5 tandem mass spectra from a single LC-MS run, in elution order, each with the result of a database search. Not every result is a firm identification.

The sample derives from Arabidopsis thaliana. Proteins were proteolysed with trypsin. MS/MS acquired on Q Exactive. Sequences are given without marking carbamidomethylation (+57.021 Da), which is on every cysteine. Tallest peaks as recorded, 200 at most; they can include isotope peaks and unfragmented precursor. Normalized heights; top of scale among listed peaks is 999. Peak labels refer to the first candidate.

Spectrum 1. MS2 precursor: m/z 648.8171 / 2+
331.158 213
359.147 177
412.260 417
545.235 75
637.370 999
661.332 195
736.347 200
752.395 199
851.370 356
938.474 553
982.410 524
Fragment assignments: 412.260 y4, 637.370 y6, 752.395 y7, 938.474 y8, 545.235 b5
Best match: SGDVWDPQPAPK (good, 90%)
Matched intensity: 57%; Neutral mass: 1295.620 Da; Specificity: one end was not made by the enzyme

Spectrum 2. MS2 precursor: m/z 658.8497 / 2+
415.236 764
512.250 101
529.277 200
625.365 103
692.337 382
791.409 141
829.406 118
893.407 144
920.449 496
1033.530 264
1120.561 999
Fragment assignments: 415.236 y4, 529.277 y5, 692.337 y6, 791.409 y7, 920.449 y8, 1033.530 y9, 1120.561 y10, 625.365 b6, 512.250 y5-NH3
Best match: PVSIEVYNPNGK (firm, 99%)
Matched intensity: 93%; Neutral mass: 1315.685 Da

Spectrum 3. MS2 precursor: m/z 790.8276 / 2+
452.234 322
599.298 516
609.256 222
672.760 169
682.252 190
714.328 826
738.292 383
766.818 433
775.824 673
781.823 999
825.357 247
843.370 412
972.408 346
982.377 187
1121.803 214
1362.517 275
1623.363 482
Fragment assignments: 452.234 y3, 599.298 y4, 714.328 y5, 843.370 y6, 972.408 y7, 609.256 b6, 738.292 b7, 982.377 b9, 825.357 y6-H2O, 1362.517 y11-H2O, 682.252 y11-NH3 2+, 781.823 precursor-H2O 2+
Best match: SIPSAEEEDFNYR + an aluminium ion in place of three protons (+23.958 Da) (site open) (tentative, 40%)
Neutral mass: 1579.641 Da

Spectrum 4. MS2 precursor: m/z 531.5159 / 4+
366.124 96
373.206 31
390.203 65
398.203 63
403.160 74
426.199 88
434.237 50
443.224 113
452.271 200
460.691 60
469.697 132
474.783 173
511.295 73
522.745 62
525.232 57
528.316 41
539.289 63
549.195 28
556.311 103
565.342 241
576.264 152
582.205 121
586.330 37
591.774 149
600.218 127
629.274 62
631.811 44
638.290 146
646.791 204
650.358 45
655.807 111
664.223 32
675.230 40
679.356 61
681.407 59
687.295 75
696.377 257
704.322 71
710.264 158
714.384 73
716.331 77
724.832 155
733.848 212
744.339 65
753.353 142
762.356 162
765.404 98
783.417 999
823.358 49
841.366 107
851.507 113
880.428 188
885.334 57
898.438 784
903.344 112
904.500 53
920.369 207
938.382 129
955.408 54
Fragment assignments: 390.203 y3, 600.218 y5, 841.366 y7, 955.408 y8, 591.774 y11 2+, 655.807 y12 2+, 733.848 y14 2+, 443.224 b5, 556.311 b6, 714.384 b8, 582.205 y5-H2O, 710.264 y6-H2O, 823.358 y7-H2O, 938.382 y8-NH3, 469.697 y8-NH3 2+, 646.791 y12-H2O 2+, 724.832 y14-H2O 2+, 426.199 b5-NH3, 539.289 b6-NH3, 696.377 b8-H2O, 528.316 a6
Best match: AGISNLTGVQGAVNIQGEDQK and an aluminium ion in place of three protons (+23.958 Da), position not fixed by the fragments (good, 90%)
Neutral mass: 2122.034 Da

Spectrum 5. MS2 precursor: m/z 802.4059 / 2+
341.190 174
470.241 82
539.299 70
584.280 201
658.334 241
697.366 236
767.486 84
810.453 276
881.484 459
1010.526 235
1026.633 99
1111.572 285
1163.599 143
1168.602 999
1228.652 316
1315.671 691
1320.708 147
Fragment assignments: 341.190 y3, 470.241 y4, 584.280 y5, 697.366 y6, 810.453 y7, 881.484 y8, 1010.526 y9, 1111.572 y10, 1168.602 y11, 1315.671 y12, 658.334 y12 2+
Best match: GVMFGTEALLNEHGK via the M+1 peak (firm, 99%)
Matched intensity: 82%; Neutral mass: 1602.797 Da (M+1 peak)